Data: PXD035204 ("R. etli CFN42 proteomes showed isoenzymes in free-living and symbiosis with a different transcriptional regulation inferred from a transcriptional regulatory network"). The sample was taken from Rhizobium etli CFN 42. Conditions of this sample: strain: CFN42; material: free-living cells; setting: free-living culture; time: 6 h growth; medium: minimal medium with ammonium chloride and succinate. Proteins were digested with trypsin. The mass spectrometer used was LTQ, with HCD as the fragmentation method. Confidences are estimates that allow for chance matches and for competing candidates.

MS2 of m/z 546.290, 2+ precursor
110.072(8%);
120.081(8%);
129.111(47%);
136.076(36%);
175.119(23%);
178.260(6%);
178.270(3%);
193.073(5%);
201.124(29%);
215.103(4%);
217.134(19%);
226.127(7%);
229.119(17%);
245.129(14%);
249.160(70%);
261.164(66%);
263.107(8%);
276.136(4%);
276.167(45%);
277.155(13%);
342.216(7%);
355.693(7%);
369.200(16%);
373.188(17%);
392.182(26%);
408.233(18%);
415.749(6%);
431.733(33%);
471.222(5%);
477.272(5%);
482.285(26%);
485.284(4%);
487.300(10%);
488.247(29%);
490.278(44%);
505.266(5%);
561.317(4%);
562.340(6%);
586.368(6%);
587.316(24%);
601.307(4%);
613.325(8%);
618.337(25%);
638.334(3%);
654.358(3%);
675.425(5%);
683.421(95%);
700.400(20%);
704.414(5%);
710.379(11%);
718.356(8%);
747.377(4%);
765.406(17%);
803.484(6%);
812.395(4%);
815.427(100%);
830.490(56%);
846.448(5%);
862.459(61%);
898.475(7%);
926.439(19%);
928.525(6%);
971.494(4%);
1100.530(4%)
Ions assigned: imm. Y = 136.076; y1 = 175.119; a2 = 249.160; y2 = 276.167; b2 = 277.155; y3-H2O = 373.188; b3 = 392.182; y4-NH3 = 471.222; a4 = 477.272; y4 = 488.247; b4 = 505.266; y5 = 587.316; y6 = 700.400; y7 = 815.427
Assignment: YIDIVPDTR
Confidence in the match: 99%
Competing matches: none close
Mods: none | Calculated mass: 1090.5659 Da | Backbone bonds with an ion: 6 of 8 | Source protein: Hypothetical conserved protein (RHE_CH02426, Q2K7I2) | Neutral mass: 1090.565 Da | Order not fixed by the main ion series: Y1-I2, P6-D7